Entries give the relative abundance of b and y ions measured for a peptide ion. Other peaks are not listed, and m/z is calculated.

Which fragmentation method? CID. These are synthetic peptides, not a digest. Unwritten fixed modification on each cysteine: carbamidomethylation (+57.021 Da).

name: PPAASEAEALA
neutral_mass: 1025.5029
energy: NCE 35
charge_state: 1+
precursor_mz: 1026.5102
msms:
  337.187: 8  # b4
  424.219: 5  # b5
  553.262: 13  # b6
  624.299: 14  # b7
  753.341: 42  # b8
  824.378: 63  # b9
  929.457: 4  # y10
  937.463: 100  # b10

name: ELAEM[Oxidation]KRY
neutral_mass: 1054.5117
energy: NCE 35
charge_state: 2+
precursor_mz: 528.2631
msms:
  182.081: 21  # y1
  243.134: 9  # b2
  307.160: 9  # y4++
  314.171: 5  # b3
  338.182: 20  # y2
  371.681: 5  # y5++
  407.200: 69  # y6++
  437.726: 100  # b7++
  443.214: 5  # b4
  463.742: 57  # y7++
  466.277: 18  # y3
  590.249: 5  # b5
  613.313: 34  # y4
  718.344: 3  # b6
  742.355: 19  # y5
  813.392: 41  # y6
  874.445: 10  # b7

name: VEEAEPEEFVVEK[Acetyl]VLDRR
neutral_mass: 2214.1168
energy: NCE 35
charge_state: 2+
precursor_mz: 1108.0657
msms:
  331.220: 15  # y2
  358.161: 2  # b3
  429.198: 4  # b4
  558.241: 2  # b5
  559.331: 1  # y4
  578.346: 10  # y9++
  651.880: 12  # y10++
  655.293: 2  # b6
  658.399: 2  # y5
  716.401: 15  # y11++
  779.370: 2  # b13++
  784.336: 2  # b7
  828.505: 13  # y6
  829.449: 100  # y13++
  885.446: 2  # b15++
  893.970: 7  # y14++
  913.379: 3  # b8
  929.489: 42  # y15++
  942.959: 2  # b16++
  957.548: 4  # y7
  994.010: 52  # y16++
  1021.010: 3  # b17++
  1056.616: 2  # y8
  1058.531: 4  # y17++
  1060.447: 9  # b9
  1155.684: 4  # y9
  1159.515: 3  # b10
  1258.584: 7  # b11
  1302.753: 5  # y10
  1387.626: 6  # b12
  1431.795: 2  # y11
  1557.732: 4  # b13
  1656.800: 5  # b14
  1657.891: 3  # y13
  1769.884: 5  # b15
  1857.970: 2  # y15
  1884.911: 10  # b16

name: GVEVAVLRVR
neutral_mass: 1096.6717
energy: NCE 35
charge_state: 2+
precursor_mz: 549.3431
msms:
  157.097: 4  # b2
  175.119: 16  # y1
  274.187: 8  # y2
  286.140: 18  # b3
  321.724: 6  # y5++
  357.243: 18  # y6++
  385.208: 8  # b4
  406.777: 100  # y7++
  412.753: 2  # b8++
  430.288: 8  # y3
  456.245: 13  # b5
  462.287: 6  # b9++
  471.298: 25  # y8++
  520.832: 4  # y9++
  543.373: 15  # y4
  555.314: 2  # b6
  642.441: 17  # y5
  668.398: 5  # b7
  713.478: 25  # y6
  812.547: 7  # y7
  824.499: 21  # b8
  923.567: 35  # b9
  941.589: 8  # y8

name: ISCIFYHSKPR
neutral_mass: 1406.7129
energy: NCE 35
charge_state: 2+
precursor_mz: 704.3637
msms:
  272.172: 26  # y2
  312.682: 2  # y5++
  361.154: 14  # b3
  394.214: 2  # y6++
  400.267: 17  # y3
  467.748: 8  # y7++
  474.238: 3  # b4
  487.299: 51  # y4
  524.290: 11  # y8++
  568.781: 1  # b9++
  604.306: 73  # y9++
  617.308: 3  # b10++
  621.307: 7  # b5
  624.358: 75  # y5
  647.822: 86  # y10++
  784.370: 5  # b6
  787.421: 73  # y6
  921.429: 31  # b7
  934.489: 100  # y7
  1008.461: 17  # b8
  1047.573: 25  # y8
  1136.556: 26  # b9
  1207.604: 8  # y9
  1233.609: 4  # b10
  1294.636: 2  # y10

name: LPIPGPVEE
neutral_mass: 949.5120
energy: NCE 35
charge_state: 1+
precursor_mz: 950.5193
msms:
  473.224: 6  # y4
  530.246: 1  # y5
  627.298: 100  # y6
  674.424: 2  # b7
  740.383: 8  # y7
  803.466: 5  # b8
  837.435: 2  # y8

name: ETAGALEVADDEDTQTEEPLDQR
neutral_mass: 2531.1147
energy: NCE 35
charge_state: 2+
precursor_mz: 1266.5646
msms:
  418.204: 4  # y3
  430.193: 2  # b5
  531.289: 2  # y4
  543.277: 2  # b6
  628.341: 100  # y5
  672.320: 5  # b7
  757.384: 57  # y6
  771.388: 8  # b8
  842.425: 6  # b9
  886.427: 24  # y7
  930.908: 1  # y16++
  957.452: 9  # b10
  987.474: 69  # y8
  995.430: 2  # y17++
  1051.972: 4  # y18++
  1072.479: 7  # b11
  1087.490: 1  # y19++
  1115.533: 17  # y9
  1116.001: 11  # y20++
  1151.520: 6  # y21++
  1201.522: 9  # b12
  1216.580: 33  # y10
  1316.549: 12  # b13
  1331.607: 24  # y11
  1417.597: 11  # b14
  1460.650: 13  # y12
  1545.655: 25  # b15
  1575.677: 29  # y13
  1646.703: 9  # b16
  1690.704: 39  # y14
  1761.741: 54  # y15
  1775.745: 20  # b17
  1860.809: 27  # y16
  1904.788: 50  # b18
  1989.852: 11  # y17

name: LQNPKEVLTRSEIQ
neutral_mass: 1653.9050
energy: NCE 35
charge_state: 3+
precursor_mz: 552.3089
msms:
  242.150: 4  # b2
  260.160: 3  # y2
  356.193: 2  # b3
  405.229: 2  # b7++
  423.738: 2  # y7++
  453.246: 2  # b4
  461.771: 6  # b8++
  512.295: 1  # b9++
  537.793: 3  # y9++
  590.346: 2  # b10++
  632.336: 2  # y5
  633.862: 1  # b11++
  650.367: 2  # y11++
  698.383: 14  # b12++
  707.388: 12  # y12++
  733.384: 7  # y6
  754.925: 100  # b13++
  771.418: 2  # y13++
  809.452: 2  # b7
  846.468: 2  # y7